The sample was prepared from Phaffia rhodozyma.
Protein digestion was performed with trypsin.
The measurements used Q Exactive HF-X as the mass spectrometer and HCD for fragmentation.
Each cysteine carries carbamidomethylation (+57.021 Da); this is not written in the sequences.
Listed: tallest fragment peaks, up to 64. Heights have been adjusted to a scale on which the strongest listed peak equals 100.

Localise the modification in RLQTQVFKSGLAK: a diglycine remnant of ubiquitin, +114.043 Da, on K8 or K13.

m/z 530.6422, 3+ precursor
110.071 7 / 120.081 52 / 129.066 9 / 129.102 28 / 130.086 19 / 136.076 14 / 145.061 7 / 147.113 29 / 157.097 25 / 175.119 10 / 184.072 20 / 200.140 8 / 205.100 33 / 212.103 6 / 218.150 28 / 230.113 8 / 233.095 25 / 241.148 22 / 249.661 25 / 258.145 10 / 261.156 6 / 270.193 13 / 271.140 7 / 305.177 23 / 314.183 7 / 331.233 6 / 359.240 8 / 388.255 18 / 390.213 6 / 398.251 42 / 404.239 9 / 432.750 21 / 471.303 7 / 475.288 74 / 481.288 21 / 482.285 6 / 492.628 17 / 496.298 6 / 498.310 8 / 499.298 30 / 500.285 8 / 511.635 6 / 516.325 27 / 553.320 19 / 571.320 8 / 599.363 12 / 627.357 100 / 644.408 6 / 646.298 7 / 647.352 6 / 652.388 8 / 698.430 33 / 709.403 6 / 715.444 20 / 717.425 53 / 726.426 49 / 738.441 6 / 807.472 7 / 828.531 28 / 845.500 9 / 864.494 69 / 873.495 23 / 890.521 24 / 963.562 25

The ion evidence from y1 at 147.113, y2 at 218.150 and y5 at 475.288 matches a modified K8 and not a modification on K13. It is on K8, making the peptide RLQTQVFK(+114.04)SGLAK.

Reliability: 99%
Fragment assignments: 147.113 y1 | 218.150 y2 | 331.233 y3 | 388.255 y4 | 475.288 y5 | 717.425 y6 | 864.494 y7 | 432.750 y7++ | 963.562 y8 | 482.285 y8++ | 270.193 b2 | 398.251 b3 | 499.298 b4 | 627.357 b5 | 314.183 b5++ | 726.426 b6 | 873.495 b7 | 129.102 y1-H2O | 130.086 y1-NH3 | 200.140 y2-H2O | 481.288 b4-H2O | 241.148 b4-H2O++ | 305.177 b5-H2O++ | 709.403 b6-NH3 | 471.303 a4 | 599.363 a5 | 698.430 a6 | 845.500 a7 | 145.061 int(SG) | 212.103 int(QT-H2O) | 230.113 int(QT) | 258.145 int(SGL) | 390.213 int(FK(+114.04)) | 500.285 int(K(+114.04)SGL) | 120.081 imm(F)